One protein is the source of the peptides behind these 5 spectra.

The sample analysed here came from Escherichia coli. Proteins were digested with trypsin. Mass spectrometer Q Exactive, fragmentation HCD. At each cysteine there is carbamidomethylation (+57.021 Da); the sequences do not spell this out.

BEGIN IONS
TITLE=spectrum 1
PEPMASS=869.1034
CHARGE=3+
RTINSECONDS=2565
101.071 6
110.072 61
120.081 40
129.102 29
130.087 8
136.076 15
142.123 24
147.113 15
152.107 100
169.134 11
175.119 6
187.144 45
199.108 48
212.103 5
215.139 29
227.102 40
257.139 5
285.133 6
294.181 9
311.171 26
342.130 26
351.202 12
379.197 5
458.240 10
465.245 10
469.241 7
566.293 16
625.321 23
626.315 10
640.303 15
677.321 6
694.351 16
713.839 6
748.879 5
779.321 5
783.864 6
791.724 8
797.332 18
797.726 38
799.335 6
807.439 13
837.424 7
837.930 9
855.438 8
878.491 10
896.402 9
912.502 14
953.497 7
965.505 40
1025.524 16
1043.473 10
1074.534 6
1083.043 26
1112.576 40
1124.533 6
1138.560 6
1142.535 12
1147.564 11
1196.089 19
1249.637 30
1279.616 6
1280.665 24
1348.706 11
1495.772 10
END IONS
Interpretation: ITPEDGSK[+68.0262]DVFVHFSAIQTNGFK (confidence 0.90)
Peak assignments:
147.11  y1 +K
294.18  y2 +F
351.20  y3 +G
465.25  y4 +N
566.29  y5 +T
694.35  y6 +Q
807.44  y7 +I
965.51  y9 +SA
1112.58  y10 +F
1249.64  y11 +H
625.32  y11²⁺
1348.71  y12 +V
1495.77  y13 +F
855.44  y15²⁺ +DV
953.50  y16²⁺ +K[+68.0262]
1025.52  y18²⁺ +GS
1083.04  y19²⁺ +D
1147.56  y20²⁺ +E
1196.09  y21²⁺ +P
797.73  y21³⁺
215.14  b2 +IT
129.10  y1-H2O
130.09  y1-NH3
677.32  y6-NH3
1074.53  y19-NH3²⁺
1138.56  y20-H2O²⁺
187.14  a2
199.11  int. TP
227.10  int. PE
257.14  int. HF-CO
285.13  int. HF
342.13  int. PED
101.07  Q immonium
110.07  H immonium
120.08  F immonium

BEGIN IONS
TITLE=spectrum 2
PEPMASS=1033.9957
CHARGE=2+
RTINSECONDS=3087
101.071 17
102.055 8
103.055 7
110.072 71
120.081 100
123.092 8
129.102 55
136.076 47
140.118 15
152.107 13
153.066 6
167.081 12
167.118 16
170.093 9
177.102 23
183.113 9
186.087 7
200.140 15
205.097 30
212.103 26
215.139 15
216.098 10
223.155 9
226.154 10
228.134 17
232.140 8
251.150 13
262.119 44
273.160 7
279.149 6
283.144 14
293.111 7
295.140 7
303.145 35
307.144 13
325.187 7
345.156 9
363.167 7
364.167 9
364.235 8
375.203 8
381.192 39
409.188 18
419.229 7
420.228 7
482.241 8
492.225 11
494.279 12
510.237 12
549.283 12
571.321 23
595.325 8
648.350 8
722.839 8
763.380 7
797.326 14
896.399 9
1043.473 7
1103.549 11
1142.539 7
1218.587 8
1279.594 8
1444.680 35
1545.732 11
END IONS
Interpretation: GFGFITPEDGSK[+68.0262]DVFVHF (confidence 0.90)
Peak assignments:
303.15  y2 +HF
549.28  y4 +FV
648.35  y5 +V
763.38  y6 +D
1103.55  y9 +GSK[+68.0262]
1218.59  y10 +D
1444.68  y12 +PE
722.84  y12²⁺
1545.73  y13 +T
205.10  b2 +GF
262.12  b3 +G
409.19  b4 +F
177.10  a2
381.19  a4
215.14  int. IT
419.23  int. GFIT
102.06  E immonium
110.07  H immonium
120.08  F immonium

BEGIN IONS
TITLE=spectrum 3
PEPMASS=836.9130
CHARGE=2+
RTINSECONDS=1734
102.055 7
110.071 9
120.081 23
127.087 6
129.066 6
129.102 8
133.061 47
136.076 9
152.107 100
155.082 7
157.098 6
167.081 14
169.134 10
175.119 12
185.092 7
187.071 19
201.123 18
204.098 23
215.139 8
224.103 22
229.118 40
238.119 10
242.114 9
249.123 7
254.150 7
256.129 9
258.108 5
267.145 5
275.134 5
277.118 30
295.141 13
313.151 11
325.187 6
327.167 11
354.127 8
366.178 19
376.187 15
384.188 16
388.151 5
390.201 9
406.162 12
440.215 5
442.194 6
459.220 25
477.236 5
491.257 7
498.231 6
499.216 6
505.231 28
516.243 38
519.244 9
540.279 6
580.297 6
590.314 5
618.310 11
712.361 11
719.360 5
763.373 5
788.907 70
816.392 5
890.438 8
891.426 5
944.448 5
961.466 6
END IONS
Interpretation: VEFEITNGAK[+68.0262]GPSAAN (confidence 0.90)
Peak assignments:
133.06  y1 +N
204.10  y2 +A
275.13  y3 +A
459.22  y5 +PS
516.24  y6 +G
712.36  y7 +K[+68.0262]
229.12  b2 +VE
376.19  b3 +F
505.23  b4 +E
618.31  b5 +I
719.36  b6 +T
890.44  b8 +NG
961.47  b9 +A
187.07  y2-NH3
258.11  y3-NH3
442.19  y5-NH3
498.23  y6-H2O
499.22  y6-NH3
944.45  b9-NH3
201.12  a2
477.24  a4
127.09  int. GP-CO
129.07  int. GA
155.08  int. GP
157.10  int. PS-CO
167.08  int. PS-H2O
185.09  int. PS
215.14  int. IT
224.10  int. GPS-H2O
238.12  int. PSA-H2O
242.11  int. GPS
249.12  int. EF-CO
254.15  int. K[+68.0262]G
256.13  int. PSA
277.12  int. EF
313.15  int. GPSA
325.19  int. GAK[+68.0262]
327.17  int. PSAA
388.15  int. EFE-H2O
390.20  int. FEI
406.16  int. EFE
519.24  int. EFEI
102.06  E immonium
120.08  F immonium

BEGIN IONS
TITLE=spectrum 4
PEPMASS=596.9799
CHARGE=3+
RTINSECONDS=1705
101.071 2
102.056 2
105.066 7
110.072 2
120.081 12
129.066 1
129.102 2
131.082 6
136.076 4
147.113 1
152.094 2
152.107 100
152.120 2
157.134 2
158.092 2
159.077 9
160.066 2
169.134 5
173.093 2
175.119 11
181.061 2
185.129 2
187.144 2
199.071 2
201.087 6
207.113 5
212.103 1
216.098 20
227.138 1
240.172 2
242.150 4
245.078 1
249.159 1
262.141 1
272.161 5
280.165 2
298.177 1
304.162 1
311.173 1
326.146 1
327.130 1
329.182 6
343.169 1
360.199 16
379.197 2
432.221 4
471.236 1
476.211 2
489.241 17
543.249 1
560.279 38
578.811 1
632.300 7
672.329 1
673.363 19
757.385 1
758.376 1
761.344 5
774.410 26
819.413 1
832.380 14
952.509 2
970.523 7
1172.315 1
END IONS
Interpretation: SAIQTNGFK[+68.0262]TLAEGQR (confidence 0.90)
Peak assignments:
175.12  y1 +R
152.09  y2²⁺ +Q
360.20  y3 +G
489.24  y4 +E
560.28  y5 +A
673.36  y6 +L
774.41  y7 +T
970.52  y8 +K[+68.0262]
159.08  b2 +SA
272.16  b3 +I
672.33  b7
158.09  y1-NH3
343.17  y3-NH3
471.24  y4-H2O
543.25  y5-NH3
757.39  y7-NH3
379.20  y7-NH3²⁺
578.81  y10-H2O²⁺
131.08  a2
157.13  int. AI-CO
173.09  int. AE-CO
185.13  int. AI
201.09  int. AE
216.10  int. TN
242.15  int. IQ
280.17  int. K[+68.0262]T-H2O
298.18  int. K[+68.0262]T
101.07  Q immonium
102.06  E immonium
120.08  F immonium

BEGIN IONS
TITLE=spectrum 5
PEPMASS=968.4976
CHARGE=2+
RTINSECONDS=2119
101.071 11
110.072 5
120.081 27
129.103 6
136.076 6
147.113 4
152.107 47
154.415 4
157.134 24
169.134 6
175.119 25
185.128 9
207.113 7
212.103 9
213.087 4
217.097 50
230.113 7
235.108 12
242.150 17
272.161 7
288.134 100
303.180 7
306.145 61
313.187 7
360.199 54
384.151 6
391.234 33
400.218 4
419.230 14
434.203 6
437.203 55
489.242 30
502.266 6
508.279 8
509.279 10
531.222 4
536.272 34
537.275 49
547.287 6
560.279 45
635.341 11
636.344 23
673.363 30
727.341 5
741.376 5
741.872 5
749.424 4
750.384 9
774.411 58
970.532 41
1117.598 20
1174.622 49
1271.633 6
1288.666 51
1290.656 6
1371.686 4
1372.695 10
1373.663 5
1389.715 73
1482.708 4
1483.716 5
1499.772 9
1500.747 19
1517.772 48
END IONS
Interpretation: FSAIQTNGFK[+68.0262]TLAEGQR (confidence 0.90)
Peak assignments:
175.12  y1 +R
303.18  y2 +Q
360.20  y3 +G
489.24  y4 +E
560.28  y5 +A
673.36  y6 +L
774.41  y7 +T
970.53  y8 +K[+68.0262]
1117.60  y9 +F
1174.62  y10 +G
1288.67  y11 +N
1389.72  y12 +T
1517.77  y13 +Q
235.11  b2 +FS
306.15  b3 +A
419.23  b4 +I
547.29  b5 +Q
1271.63  y11-NH3
1372.70  y12-NH3
1499.77  y13-H2O
1500.75  y13-NH3
750.38  y13-H2O²⁺
217.10  b2-H2O
288.13  b3-H2O
207.11  a2
391.23  a4
157.13  int. AI-CO
185.13  int. AI
212.10  int. QT-H2O
230.11  int. QT
242.15  int. IQ
272.16  int. SAI
313.19  int. AIQ
400.22  int. SAIQ
502.27  int. GFK[+68.0262]T
101.07  Q immonium
120.08  F immonium

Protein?
Cold shock-like protein CspE (cspE, P0A974).

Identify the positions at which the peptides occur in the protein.
GFGFITPEDGSKDVFVHF (16-33), ITPEDGSKDVFVHFSAIQTNGFK (20-42), FSAIQTNGFKTLAEGQR (33-49), SAIQTNGFKTLAEGQR (34-49), VEFEITNGAKGPSAAN (50-65).

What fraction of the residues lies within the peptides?
Of the 69 residues in the protein, the peptides cover 50, or 72%.